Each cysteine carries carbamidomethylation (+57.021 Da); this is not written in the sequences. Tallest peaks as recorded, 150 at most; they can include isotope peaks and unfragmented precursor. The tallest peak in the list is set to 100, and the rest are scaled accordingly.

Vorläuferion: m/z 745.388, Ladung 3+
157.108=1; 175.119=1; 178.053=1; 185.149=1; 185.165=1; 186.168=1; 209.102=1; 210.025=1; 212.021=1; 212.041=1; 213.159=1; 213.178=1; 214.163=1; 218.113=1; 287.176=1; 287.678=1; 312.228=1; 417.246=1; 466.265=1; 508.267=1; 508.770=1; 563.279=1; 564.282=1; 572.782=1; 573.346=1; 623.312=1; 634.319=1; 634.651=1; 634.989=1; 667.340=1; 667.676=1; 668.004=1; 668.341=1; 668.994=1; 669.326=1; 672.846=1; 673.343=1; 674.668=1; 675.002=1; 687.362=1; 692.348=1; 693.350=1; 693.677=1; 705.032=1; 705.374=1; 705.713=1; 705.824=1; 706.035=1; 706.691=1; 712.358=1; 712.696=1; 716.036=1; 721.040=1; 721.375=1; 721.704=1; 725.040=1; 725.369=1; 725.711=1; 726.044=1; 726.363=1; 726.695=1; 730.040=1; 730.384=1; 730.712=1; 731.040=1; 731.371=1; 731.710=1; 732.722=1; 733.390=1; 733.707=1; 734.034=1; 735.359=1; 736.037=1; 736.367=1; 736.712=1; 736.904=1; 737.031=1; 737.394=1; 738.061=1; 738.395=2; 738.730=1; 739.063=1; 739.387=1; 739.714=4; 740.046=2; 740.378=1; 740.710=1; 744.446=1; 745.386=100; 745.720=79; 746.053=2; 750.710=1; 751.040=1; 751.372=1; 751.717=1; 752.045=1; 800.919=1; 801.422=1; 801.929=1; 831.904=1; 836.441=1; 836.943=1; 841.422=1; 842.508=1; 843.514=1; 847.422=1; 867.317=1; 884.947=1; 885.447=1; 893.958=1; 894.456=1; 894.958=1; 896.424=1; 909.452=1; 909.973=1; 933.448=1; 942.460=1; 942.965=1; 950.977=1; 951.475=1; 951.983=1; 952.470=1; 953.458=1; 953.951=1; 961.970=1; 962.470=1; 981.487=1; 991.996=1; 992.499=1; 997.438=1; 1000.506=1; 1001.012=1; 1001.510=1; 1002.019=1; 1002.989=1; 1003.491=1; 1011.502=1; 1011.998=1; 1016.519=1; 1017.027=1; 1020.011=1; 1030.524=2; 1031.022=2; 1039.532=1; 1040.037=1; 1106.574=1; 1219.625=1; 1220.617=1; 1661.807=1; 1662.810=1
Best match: VLVNDAQKVTEGQQERLER with a sodium ion in place of a proton (+21.982 Da) (unlocalised)
Confidence: 90%
Protein: Transcription intermediary factor 1-beta (TRIM28, Q13263)
Residues: 312-330
Taxon: Homo sapiens
Marked peaks: 157.11: y_1-H2O+; 175.12: y_1+; 185.17: a_2+; 186.17: a_2+ 13C; 213.16: b_2+; 214.16: b_2+ 13C; 287.18: y_4++; 287.68: y_4++ 13C; 312.23: b_3+; 417.25: y_3+; 508.27: y_8++; 508.77: y_8++ 13C; 563.28: b_5+; 564.28: b_5+ 13C; 573.35: y_4+; 623.31: y_10++; 634.32: b_6+; 672.85: y_11++; 673.34: y_11++ 13C; 674.67: y_17+++; 675.00: y_17+++ 13C; 739.39: parent-H2O+++; 739.71: parent-NH3+++; 740.05: parent-NH3+++ 13C; 740.38: parent-NH3+++ 13C2; 740.71: parent-NH3+++ 13C3; 745.39: parent+++; 745.72: parent+++ 13C; 746.05: parent+++ 13C2; 800.92: y_13++; 801.42: y_13++ 13C; 801.93: y_13++ 13C2; 836.44: y_14++; 836.94: y_14++ 13C; 896.42: y_15-NH3++; 909.45: b_16++; 953.46: y_16-NH3++; 953.95: y_16-NH3++ 13C; 961.97: y_16++; 962.47: y_16++ 13C; 1002.99: y_17-NH3++; 1003.49: y_17-NH3++ 13C; 1011.50: y_17++; 1012.00: y_17++ 13C; 1030.52: b_18++; 1031.02: b_18++ 13C; 1219.63: b_11+; 1661.81: b_15+; 1662.81: b_15+ 13C

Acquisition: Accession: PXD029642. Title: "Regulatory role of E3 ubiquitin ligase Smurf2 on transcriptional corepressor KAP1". The sample material stems from Homo sapiens. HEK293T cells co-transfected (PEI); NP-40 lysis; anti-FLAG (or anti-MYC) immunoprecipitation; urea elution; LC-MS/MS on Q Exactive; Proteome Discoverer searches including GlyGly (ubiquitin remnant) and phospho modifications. The enzyme used for digestion was trypsin. These are HCD spectra acquired on Q Exactive.